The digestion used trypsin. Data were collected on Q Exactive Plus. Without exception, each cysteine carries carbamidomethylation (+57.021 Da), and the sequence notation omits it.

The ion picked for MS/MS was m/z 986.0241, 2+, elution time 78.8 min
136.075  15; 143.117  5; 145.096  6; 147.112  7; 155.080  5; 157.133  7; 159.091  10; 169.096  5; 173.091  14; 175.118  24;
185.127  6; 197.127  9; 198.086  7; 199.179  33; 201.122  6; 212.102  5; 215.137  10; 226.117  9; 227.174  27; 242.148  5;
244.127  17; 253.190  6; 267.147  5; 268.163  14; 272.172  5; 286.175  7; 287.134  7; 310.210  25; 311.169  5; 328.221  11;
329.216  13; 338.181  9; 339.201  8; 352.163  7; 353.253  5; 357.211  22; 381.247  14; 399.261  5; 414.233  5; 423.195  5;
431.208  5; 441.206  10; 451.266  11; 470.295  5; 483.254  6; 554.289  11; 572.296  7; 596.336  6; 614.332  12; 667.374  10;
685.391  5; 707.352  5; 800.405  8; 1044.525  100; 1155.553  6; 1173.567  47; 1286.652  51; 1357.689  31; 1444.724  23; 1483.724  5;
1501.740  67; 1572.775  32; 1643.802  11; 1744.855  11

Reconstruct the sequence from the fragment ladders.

Precursor record: m/z 986.0241 | charge 2+ | neutral mass 1970.034 Da.

y ladder (C-terminus first), start = water + proton (19.018):
y1 175.118: +156.100 = R
y2 338.181: +163.063 = Y
y3 451.266: +113.085 = L/I
y4 614.332: +163.066 = Y
y5 800.405: +186.073 = W
y7 1044.525: +244.120 = a gap that may be F + P, or L/I + M (this step gives no order)
y8 1173.567: +129.042 = E
y9 1286.652: +113.085 = L/I
y11 1444.724: +158.072 = a gap that may be A + S, or G + T (this step gives no order)
y12 1501.740: +57.016 = G
y13 1572.775: +71.035 = A
y14 1643.802: +71.027 = A
y15 1744.855: +101.053 = T
Remaining mass between the last y ion and MH+: 226.19 = tentatively L/I + L/I

For the b series, read from the N-terminus and start from a proton (1.007):
b2 227.174: +226.167 = tentatively L/I + L/I
b3 328.221: +101.047 = T
b4 399.261: +71.040 = A
b5 470.295: +71.034 = A
b 685.391: +215.096 = a gap that may be N + T, or Q + S (this step gives no order)

What the steps support is {226.167}TAAG{158.072}LE{244.120}WYLYR; they leave the rest open. L = Leu or Ile.

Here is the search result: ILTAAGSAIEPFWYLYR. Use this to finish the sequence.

The gap of 226.167 is IL, calculated 226.168.
The gap of 158.072 is SA, calculated 158.069.
The gap of 244.120 is PF, calculated 244.121.
Calculated mass 1970.030 Da; observed 1970.034 Da.

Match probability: 99%
Fragment matches:
- 1044.525: y7+
- 1501.740: y12+
- 1286.652: y9+
- 1173.567: y8+
- 199.179: a2+
- 1572.775: y13+
- 227.174: b2+
- 310.210: b3-H2O+
- 175.118: y1+
- 1444.724: y11+
- 357.211: internal LTAA
- 244.127: internal TAA
- 136.075: Imm-Y
- 173.091: internal TA
- 268.163: internal LTA-H2O
- 381.247: b4-H2O+
- 614.332: y4+
- 328.221: b3+
- 1643.802: y14+
- 451.266: y3+
- 1744.855: y15+
- 159.091: Imm-W
- 215.137: internal LT
- 667.374: b8-H2O+
- 197.127: internal LT-H2O
- 338.181: y2+
- 226.117: internal TAA-H2O
- 800.405: y5+
- 286.175: internal LTA
- 157.133: internal AI-CO
- 287.134: internal AAGS
- 1155.553: y8-H2O+
- 185.127: internal AI
- 145.096: internal TA-CO
- 596.336: b7-H2O+
- 470.295: b5+
- 707.352: internal PFWYL
- 155.080: internal TA-H2O
- 685.391: b8+
- 431.208: internal PFW
- 399.261: b4+
- 1483.724: y12-H2O+